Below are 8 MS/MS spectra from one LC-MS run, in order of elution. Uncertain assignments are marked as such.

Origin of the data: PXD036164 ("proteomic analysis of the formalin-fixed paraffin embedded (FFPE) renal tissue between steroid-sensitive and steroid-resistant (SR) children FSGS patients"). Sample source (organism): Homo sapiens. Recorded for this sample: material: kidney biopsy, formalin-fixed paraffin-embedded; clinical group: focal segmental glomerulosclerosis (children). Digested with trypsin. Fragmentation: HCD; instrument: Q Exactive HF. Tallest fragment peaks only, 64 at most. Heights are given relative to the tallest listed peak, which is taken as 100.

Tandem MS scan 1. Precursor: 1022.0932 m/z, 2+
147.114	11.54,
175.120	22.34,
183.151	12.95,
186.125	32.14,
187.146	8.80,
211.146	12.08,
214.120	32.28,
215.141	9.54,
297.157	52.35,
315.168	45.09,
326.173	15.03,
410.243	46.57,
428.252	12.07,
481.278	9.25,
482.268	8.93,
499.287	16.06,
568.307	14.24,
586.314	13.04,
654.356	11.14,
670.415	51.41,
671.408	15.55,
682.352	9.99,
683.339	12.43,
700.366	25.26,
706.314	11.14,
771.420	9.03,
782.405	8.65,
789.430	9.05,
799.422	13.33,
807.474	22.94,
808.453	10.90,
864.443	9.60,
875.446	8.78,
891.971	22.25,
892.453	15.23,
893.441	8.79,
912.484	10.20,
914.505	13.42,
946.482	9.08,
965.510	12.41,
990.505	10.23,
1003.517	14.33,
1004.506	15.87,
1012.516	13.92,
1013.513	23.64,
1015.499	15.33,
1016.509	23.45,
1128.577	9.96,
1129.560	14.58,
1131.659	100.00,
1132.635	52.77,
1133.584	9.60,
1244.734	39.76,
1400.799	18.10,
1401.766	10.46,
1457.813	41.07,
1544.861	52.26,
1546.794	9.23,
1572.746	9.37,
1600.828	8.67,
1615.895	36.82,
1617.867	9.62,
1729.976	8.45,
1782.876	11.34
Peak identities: {"147.114": "y1 +K", "670.415": "y6", "807.474": "y7 +H", "1131.659": "y10 +PNI", "1244.734": "y11 +L", "1400.799": "y13 +GV", "1544.861": "y15 +SG", "1615.895": "y16 +A", "808.453": "y16++", "214.120": "b2 +[+57.0215]-GV", "315.168": "b3 +T", "428.252": "b4 +I", "499.287": "b5 +A", "586.314": "b6 +S", "700.366": "b8 +GG", "799.422": "b9 +V", "297.157": "b3-H2O", "410.243": "b4-H2O", "481.278": "b5-H2O", "568.307": "b6-H2O", "682.352": "b8-H2O", "186.125": "a2", "183.151": "internal LP-CO", "187.146": "internal TI-CO", "211.146": "internal LP", "215.141": "internal TI"}
Candidate: [+57.0215]-GVTIASGGVLPNIHPELLAK (more likely than not, 65%)
Observed mass: 2042.172 Da

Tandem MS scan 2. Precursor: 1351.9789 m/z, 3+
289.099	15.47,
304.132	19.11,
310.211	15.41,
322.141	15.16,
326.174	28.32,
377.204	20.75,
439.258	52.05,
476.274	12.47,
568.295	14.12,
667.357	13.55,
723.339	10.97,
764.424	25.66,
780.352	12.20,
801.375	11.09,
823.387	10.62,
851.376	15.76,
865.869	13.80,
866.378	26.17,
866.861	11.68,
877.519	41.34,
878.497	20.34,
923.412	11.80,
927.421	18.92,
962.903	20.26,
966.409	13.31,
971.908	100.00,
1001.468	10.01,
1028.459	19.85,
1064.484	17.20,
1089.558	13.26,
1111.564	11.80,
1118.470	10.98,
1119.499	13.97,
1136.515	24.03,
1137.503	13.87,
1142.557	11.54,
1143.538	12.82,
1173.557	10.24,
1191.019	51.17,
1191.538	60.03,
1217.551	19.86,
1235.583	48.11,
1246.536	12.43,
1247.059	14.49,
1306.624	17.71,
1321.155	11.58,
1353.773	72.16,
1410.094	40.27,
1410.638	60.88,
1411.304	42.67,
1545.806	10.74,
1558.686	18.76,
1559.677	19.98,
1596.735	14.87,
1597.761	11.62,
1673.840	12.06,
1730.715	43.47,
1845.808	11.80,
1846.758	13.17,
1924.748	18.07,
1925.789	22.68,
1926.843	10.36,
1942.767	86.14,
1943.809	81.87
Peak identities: {"377.204": "y3 +TEK", "476.274": "y4 +V", "927.421": "y7 +C[+57.0215]QY", "1064.484": "y8 +H", "1306.624": "y10 +LE", "1558.686": "y12 +HD", "1730.715": "y14 +GD", "865.869": "y14++", "971.908": "y16++ +PD", "1028.459": "y17++ +I", "1191.019": "y20++ +PEV", "322.141": "b3 +YAS", "851.376": "b7", "966.409": "b8 +N[+0.9840]", "1136.515": "b10 +GL", "1235.583": "b11 +V", "1673.840": "b15", "1925.789": "y16-NH3", "962.903": "y16-H2O++", "1246.536": "y21-H2O++", "1247.059": "y21-NH3++", "304.132": "b3-H2O", "1119.499": "b10-NH3", "1217.551": "b11-H2O", "310.211": "internal LVP", "326.174": "internal VEP", "439.258": "internal PIVE", "866.378": "y14++ 13C", "1559.677": "y12 13C"}
Candidate: YASIC[+57.0215]QQN[+0.9840]GLVPIVEPEVIPDGDHDLEHC[+57.0215]QYVTEK (highly likely, 85%)
Chemical formula: C176H269N45O61S2
Calculated monoisotopic mass: 4052.8772 Da
Precursor error: +9.3 ppm
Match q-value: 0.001
Observed mass: 4052.915 Da

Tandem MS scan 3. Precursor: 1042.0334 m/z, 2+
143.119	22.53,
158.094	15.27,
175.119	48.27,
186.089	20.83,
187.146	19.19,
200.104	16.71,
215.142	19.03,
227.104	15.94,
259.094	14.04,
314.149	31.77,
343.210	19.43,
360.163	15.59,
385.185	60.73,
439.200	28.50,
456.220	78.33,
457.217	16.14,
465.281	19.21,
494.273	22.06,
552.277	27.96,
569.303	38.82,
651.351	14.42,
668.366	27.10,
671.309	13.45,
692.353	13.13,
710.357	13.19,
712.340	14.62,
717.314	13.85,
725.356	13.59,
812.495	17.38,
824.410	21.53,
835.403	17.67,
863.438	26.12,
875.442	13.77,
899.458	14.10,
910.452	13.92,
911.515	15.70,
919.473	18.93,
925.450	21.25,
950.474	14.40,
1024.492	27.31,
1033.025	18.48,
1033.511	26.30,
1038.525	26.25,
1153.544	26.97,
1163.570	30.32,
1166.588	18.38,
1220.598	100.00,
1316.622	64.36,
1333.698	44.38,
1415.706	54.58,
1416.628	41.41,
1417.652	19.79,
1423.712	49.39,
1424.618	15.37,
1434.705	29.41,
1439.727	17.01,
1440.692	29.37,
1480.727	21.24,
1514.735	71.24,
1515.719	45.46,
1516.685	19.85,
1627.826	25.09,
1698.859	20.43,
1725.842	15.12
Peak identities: {"175.119": "y1 +R", "494.273": "y4 +TFA", "710.357": "y6 +TD", "925.450": "y8 +TN", "1038.525": "y9 +I", "1153.544": "y10 +D", "1316.622": "y11 +Y", "1415.706": "y12 +V", "1514.735": "y13 +V", "1627.826": "y14 +I", "1698.859": "y15 +A", "186.089": "b2 +[+57.0215]-GA", "314.149": "b3 +Q", "385.185": "b4 +A", "456.220": "b5 +A", "569.303": "b6 +I", "668.366": "b7 +V", "439.200": "b5-NH3", "552.277": "b6-NH3", "651.351": "b7-NH3", "158.094": "a2", "1033.025": "p-H2O++", "1033.511": "p-NH3++", "187.146": "internal IT-CO", "200.104": "internal AQ", "215.142": "internal IT"}
Candidate: [+57.0215]-GAQAAIVVYDITNTDTFAR (more likely than not, 70%)
Observed mass: 2082.052 Da

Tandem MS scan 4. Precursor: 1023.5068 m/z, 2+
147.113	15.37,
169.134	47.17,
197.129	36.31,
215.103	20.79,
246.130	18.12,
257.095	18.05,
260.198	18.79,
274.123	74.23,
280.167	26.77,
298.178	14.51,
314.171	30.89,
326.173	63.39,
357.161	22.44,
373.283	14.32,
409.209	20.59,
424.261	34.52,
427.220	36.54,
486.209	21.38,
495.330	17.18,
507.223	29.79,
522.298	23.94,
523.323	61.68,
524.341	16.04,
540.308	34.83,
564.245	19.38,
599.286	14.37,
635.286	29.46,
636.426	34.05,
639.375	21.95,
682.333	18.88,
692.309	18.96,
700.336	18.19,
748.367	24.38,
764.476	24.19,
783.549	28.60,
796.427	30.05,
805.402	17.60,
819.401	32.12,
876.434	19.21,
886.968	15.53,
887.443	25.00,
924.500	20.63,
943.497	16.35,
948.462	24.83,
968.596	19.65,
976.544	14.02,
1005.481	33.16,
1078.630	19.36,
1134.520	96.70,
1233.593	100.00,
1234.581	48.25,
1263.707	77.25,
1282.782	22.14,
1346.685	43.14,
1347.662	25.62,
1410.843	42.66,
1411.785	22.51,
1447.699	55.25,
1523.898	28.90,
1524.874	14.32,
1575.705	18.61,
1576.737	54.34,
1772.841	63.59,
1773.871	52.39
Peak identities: {"147.113": "y1 +K", "507.223": "y4 +C[+57.0215]AE", "635.286": "y5 +Q", "748.367": "y6 +I", "819.401": "y7 +A", "1005.481": "y8 +E[+57.0215]", "1134.520": "y9 +E", "1233.593": "y10 +V", "1346.685": "y11 +L", "1447.699": "y12 +T", "1576.737": "y13 +E", "1772.841": "y15 +PV", "274.123": "b2 +IC[+57.0215]", "599.286": "b5 +PVE", "700.336": "b6 +T", "682.333": "b6-H2O", "246.130": "a2", "326.173": "internal PVE", "357.161": "internal C[+57.0215]PV", "427.220": "internal PVET", "540.308": "internal PVETL", "639.375": "internal PVETLV"}
Candidate: IC[+57.0215]PVETLVEE[+57.0215]AIQC[+57.0215]AEK (about even, 40%); alternatively IC[+57.0215]PVETLVE[+57.0215]EAIQC[+57.0215]AEK (less likely, 30%)
Observed mass: 2044.999 Da

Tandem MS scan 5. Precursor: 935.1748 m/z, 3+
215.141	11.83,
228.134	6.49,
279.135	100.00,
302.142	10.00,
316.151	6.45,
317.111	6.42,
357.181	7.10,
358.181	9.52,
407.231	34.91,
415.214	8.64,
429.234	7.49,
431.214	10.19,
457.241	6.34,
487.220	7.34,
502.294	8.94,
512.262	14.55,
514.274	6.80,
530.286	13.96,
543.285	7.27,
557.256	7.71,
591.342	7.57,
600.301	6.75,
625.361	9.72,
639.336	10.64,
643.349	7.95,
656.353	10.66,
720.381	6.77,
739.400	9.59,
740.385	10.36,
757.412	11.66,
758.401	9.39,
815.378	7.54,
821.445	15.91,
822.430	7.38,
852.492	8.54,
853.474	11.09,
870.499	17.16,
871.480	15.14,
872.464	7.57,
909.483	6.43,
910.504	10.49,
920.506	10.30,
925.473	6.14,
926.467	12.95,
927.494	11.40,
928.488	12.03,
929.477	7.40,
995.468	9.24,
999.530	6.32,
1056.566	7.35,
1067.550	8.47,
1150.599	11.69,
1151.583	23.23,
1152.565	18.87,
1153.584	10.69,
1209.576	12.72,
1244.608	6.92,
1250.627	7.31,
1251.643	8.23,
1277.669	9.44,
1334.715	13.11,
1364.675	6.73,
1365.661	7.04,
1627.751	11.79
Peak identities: {"279.135": "y2 +PY", "407.231": "y3 +K", "591.342": "y5 +AL", "821.445": "y7 +TE", "920.506": "y8 +V", "1067.550": "y9 +M[+15.9949]", "1277.669": "y11 +PL", "639.336": "y11++", "1334.715": "y12 +G", "215.141": "b2 +TI", "431.214": "b4 +TD", "530.286": "b5 +V", "757.412": "b7 +IN", "870.499": "b8 +I", "625.361": "b6-H2O", "739.400": "b7-H2O", "740.385": "b7-NH3", "852.492": "b8-H2O", "853.474": "b8-NH3", "910.504": "b9-NH3", "929.477": "p-NH3+++", "228.134": "internal IN", "316.151": "internal TDV", "317.111": "internal GGSD", "358.181": "internal PLM[+15.9949]", "429.234": "internal ITDV"}
Candidate: TITDVINIGIGGSDLGPLM[+15.9949]VTEALKPY (almost certain, 98%)
Chemical formula: C125H207N29O41S
Calculated monoisotopic mass: 2802.4725 Da
Precursor error: +10.7 ppm
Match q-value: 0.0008
Observed mass: 2802.503 Da
Cleavage: one end was not made by the enzyme

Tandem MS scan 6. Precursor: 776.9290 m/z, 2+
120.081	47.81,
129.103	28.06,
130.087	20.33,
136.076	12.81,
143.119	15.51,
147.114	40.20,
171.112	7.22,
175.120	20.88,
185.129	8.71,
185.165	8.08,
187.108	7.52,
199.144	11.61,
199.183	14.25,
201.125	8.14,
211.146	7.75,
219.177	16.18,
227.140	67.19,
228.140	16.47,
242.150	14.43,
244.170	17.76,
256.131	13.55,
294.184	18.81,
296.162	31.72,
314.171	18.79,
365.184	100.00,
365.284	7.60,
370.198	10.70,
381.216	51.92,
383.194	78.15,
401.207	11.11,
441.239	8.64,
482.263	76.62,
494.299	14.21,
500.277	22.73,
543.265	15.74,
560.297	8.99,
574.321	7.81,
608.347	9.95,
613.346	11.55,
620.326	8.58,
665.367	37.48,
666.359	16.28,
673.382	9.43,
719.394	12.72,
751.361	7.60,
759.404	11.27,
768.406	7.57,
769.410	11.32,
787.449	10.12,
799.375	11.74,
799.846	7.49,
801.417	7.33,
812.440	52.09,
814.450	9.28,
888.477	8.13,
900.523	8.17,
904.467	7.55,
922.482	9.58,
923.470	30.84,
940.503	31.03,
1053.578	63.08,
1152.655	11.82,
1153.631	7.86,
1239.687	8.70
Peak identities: {"147.114": "y1 +K", "294.184": "y2 +F", "381.216": "y3 +S", "494.299": "y4 +I", "608.347": "y5 +N", "665.367": "y6 +G", "812.440": "y7 +F", "940.503": "y8 +Q", "1053.578": "y9 +L", "1152.655": "y10 +V", "1239.687": "y11 +S", "227.140": "b2 +[+27.9949]-VV", "314.171": "b3 +S", "401.207": "b4 +S", "500.277": "b5 +V", "613.346": "b6 +L", "888.477": "b8 +QF", "129.103": "y1-H2O", "130.087": "y1-NH3", "922.482": "y8-H2O", "923.470": "y8-NH3", "296.162": "b3-H2O", "383.194": "b4-H2O", "482.263": "b5-H2O", "199.144": "a2", "768.406": "p-NH3++", "187.108": "internal VS", "201.125": "internal IS", "242.150": "internal LQ", "120.081": "imm. F"}
Candidate: [+27.9949]-VVSSVLQFGNISFK (highly likely, 90%)
Chemical formula: C72H113N17O21
Calculated monoisotopic mass: 1551.8297 Da
Precursor error: +8.9 ppm
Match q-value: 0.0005
Observed mass: 1551.843 Da

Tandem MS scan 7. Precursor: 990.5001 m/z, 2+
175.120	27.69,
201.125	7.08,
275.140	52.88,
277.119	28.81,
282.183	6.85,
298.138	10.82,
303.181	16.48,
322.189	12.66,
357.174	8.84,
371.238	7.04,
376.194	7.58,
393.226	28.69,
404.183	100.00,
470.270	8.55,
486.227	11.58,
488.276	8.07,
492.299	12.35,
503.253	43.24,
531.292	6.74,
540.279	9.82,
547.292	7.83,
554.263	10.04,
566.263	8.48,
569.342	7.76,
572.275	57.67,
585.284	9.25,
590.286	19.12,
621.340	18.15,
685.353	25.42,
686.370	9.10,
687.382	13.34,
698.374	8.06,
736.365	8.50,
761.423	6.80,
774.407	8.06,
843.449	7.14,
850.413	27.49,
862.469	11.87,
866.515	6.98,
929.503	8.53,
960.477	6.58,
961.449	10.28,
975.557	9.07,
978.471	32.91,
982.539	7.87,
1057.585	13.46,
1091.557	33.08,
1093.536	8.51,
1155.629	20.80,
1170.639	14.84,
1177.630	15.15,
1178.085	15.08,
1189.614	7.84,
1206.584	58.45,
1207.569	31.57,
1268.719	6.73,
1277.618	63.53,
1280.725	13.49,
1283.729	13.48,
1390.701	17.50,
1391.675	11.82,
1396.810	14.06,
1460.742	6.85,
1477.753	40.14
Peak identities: {"175.120": "y1 +R", "322.189": "y2 +F", "393.226": "y3 +A", "492.299": "y4 +V", "621.340": "y5 +E", "736.365": "y6 +D", "850.413": "y7 +N", "978.471": "y8 +Q", "1091.557": "y9 +L", "1206.584": "y10 +D", "1277.618": "y11 +A", "1390.701": "y12 +L", "275.140": "b2 +[+27.9949]-VF", "404.183": "b3 +E", "503.253": "b4 +V", "590.286": "b5 +S", "774.407": "b7 +LA", "961.449": "y8-NH3", "572.275": "b5-H2O", "685.353": "b6-H2O", "376.194": "a3", "201.125": "internal SL", "277.119": "internal FE"}
Candidate: [+27.9949]-VFEVSLADLQNDEVAFR (highly likely, 90%)
Chemical formula: C88H134N22O30
Calculated monoisotopic mass: 1978.9636 Da
Precursor error: +11.1 ppm
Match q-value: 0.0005
Observed mass: 1978.986 Da

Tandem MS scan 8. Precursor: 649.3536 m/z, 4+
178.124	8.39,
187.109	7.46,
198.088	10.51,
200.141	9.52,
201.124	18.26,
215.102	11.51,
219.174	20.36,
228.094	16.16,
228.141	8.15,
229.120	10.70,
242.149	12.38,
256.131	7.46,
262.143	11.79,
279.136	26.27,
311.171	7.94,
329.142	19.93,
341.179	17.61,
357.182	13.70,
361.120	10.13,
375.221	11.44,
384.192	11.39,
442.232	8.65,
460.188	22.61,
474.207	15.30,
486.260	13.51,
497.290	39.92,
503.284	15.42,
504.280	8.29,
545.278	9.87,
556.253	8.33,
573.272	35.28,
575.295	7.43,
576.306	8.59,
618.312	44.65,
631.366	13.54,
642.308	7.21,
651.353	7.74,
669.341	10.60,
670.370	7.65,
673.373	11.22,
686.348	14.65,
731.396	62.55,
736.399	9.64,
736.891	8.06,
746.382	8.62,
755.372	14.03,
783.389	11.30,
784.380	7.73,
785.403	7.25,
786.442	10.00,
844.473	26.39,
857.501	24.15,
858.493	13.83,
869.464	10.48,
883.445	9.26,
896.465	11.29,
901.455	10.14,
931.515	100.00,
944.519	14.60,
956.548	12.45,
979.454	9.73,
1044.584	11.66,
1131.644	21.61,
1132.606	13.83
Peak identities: {"262.143": "y2 +DK", "375.221": "y3 +L", "503.284": "y4 +Q", "618.312": "y5 +D", "731.396": "y6 +L", "844.473": "y7 +L", "931.515": "y8 +S", "1044.584": "y9 +I", "1131.644": "y10 +S", "486.260": "y4-NH3"}
Candidate: FNVNRVDNM[+15.9949]IIQSISLLDQLDK picked at isotope +3 (highly likely, 85%)
Chemical formula: C112H187N31O37S
Calculated monoisotopic mass: 2590.3425 Da
Observed mass: 2593.385 Da (M+3 peak)